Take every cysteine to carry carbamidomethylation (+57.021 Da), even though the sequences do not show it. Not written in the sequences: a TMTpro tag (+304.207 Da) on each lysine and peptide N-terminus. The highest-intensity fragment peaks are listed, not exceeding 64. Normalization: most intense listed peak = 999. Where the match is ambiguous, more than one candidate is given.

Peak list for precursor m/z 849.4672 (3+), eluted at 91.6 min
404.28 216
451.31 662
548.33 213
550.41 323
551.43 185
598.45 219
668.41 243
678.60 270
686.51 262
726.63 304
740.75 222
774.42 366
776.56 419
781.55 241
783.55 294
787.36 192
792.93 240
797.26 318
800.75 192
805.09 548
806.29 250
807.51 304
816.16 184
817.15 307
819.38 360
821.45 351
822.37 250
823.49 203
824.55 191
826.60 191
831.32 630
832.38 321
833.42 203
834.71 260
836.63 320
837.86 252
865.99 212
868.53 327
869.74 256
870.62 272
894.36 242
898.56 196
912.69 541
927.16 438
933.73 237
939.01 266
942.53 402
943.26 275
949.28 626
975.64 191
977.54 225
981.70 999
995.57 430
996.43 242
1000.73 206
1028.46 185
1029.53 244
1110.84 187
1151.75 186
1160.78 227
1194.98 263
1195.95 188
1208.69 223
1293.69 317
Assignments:
668.41 y5
781.55 y6 +L
868.53 y7 +S
981.70 y8 +L
1151.75 y10 +GI
1208.69 y11 +G
678.60 y12++ +F
776.56 y14++ +PV
870.62 y16++ +ST
1028.46 y20++
404.28 b1 +V
548.33 b3 +SG
807.51 b6 +TSA
894.36 b7 +S
995.57 b8 +T
783.55 b14++
977.54 b8-H2O
996.43 b8 isotope
Candidate peptides: {"VSGTSASTPVFGGILSLINEHR": "99%"}
Theoretical neutral mass: 2545.3825 Da
Organism: Homo sapiens
Cleavage: one end was not made by the enzyme

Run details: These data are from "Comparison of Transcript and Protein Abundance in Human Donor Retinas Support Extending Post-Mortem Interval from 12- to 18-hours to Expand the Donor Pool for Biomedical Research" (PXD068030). Sample: Homo sapiens. Conditions of this sample: material: retina (macular punch inferior to fovea); mixed in multiplex: post-mortem interval 12 h and 18 h, 7 donors; fraction: high pH fraction 33% acetonitrile. The peptides result from digestion with trypsin. Measured on Orbitrap Eclipse (CID). Fragment m/z values are accurate only to about 0.5.